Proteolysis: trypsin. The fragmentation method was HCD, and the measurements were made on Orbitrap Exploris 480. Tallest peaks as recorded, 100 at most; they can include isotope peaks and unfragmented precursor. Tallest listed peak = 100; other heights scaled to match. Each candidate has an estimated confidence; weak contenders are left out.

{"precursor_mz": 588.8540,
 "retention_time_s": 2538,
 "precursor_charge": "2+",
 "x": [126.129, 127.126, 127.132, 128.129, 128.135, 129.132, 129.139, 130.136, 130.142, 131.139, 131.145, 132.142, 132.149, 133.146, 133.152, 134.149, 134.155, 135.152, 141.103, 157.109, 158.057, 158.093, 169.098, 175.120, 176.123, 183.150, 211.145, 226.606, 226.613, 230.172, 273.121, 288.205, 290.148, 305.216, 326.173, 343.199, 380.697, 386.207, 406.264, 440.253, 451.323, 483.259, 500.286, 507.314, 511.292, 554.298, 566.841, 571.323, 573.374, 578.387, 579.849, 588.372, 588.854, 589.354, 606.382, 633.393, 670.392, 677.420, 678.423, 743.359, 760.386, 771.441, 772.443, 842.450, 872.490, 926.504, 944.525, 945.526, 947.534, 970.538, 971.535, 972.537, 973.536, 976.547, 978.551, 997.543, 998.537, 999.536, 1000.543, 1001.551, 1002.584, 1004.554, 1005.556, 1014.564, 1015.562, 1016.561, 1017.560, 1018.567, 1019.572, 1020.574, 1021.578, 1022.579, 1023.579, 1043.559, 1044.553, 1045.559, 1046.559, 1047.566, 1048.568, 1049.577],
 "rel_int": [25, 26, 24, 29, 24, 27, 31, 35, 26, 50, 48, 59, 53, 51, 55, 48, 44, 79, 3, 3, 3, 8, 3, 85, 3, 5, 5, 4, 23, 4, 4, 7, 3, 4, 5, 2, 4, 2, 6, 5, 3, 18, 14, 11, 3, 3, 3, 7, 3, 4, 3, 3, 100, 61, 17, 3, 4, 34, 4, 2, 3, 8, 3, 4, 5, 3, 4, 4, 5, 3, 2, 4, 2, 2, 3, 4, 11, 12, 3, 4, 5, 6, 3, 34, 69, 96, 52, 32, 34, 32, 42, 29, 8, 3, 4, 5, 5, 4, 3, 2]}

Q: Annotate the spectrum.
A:
ion	m/z
tag reporter	126.129
tag reporter	127.126
tag reporter	127.132
tag reporter	128.129
tag reporter	128.135
tag reporter	129.132
tag reporter	129.139
tag reporter	130.136
tag reporter	130.142
tag reporter	131.139
tag reporter	131.145
tag reporter	132.142
tag reporter	132.149
tag reporter	133.146
tag reporter	133.152
tag reporter	134.149
tag reporter	134.155
tag reporter	135.152
y1-H2O	157.109
y1-NH3	158.093
y1	175.120
y1 isotope	176.123
y2-NH3	273.121
y2	290.148
intact tag	305.216
internal-PLD	326.173
y3-NH3	386.207
b1	406.264
y4-NH3	483.259
y4	500.286
b2	507.314
y5-NH3	554.298
y5	571.323
a3	578.387
p-H2O++	579.849
p++	588.854
p++ isotope	589.354
b3	606.382
y6	670.392
b4	677.420
b4 isotope	678.423
y7	771.441
y7 isotope	772.443
b7	1002.584

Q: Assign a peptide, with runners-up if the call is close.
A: (tmtpro)-TTVAPLDR
Assignment confidence: secure, 99%
Also possible: nothing close

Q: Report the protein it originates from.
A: Solute carrier family 25 member 16 (Slc25a16, Q8C0K5), residues 52 to 59.

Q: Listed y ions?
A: y1, y2, y4, y5, y6 and y7.

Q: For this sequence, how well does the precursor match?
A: Since the calculated m/z is 588.8490, the error works out to +8.5 ppm.